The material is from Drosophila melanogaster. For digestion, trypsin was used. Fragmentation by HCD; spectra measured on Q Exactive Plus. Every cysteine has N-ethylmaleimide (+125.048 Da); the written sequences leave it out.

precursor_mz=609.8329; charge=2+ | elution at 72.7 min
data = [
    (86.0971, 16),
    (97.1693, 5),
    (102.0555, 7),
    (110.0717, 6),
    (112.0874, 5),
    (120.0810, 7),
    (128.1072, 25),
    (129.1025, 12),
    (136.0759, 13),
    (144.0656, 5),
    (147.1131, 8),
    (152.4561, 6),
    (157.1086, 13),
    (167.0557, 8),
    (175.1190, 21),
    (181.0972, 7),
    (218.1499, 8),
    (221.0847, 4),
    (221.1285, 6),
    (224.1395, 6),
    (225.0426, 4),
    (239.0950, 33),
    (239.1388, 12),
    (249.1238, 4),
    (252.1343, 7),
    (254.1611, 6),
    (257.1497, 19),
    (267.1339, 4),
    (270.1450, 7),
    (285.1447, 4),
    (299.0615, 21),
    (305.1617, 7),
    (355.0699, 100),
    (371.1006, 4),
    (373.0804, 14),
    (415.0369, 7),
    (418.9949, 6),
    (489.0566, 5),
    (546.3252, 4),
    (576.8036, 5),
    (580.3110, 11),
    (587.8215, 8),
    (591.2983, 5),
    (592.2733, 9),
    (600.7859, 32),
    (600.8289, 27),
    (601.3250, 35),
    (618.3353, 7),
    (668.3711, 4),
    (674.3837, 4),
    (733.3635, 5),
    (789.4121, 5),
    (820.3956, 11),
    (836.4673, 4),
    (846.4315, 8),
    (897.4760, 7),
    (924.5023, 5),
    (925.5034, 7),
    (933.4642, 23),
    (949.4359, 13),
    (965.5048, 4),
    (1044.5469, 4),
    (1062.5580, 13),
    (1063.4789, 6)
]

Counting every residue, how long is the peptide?
The peptide is 10 residues long.

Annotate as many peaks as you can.
* 175.1190 = y1 +R
* 836.4673 = y7
* 965.5048 = y8 +E
* 1062.5580 = y9 +P
* 254.1611 = b2 +RP
* 668.3711 = b6
* 897.4760 = b8 +TQ
* 1044.5469 = b9 +F
* 157.1086 = y1-H2O
* 305.1617 = y2-NH3
* 600.8289 = parent-H2O 2+
* 601.3250 = parent-NH3 2+
* 86.0971 = Imm-L/I
* 102.0555 = Imm-E
* 112.0874 = Imm-R-NH3
* 120.0810 = Imm-F

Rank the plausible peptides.
RPETAITQFR
Estimated probability: 0.99

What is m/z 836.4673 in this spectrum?
m/z 836.4673 is due to y7, that is, the last 7 residues (TAITQFR), charge 1+.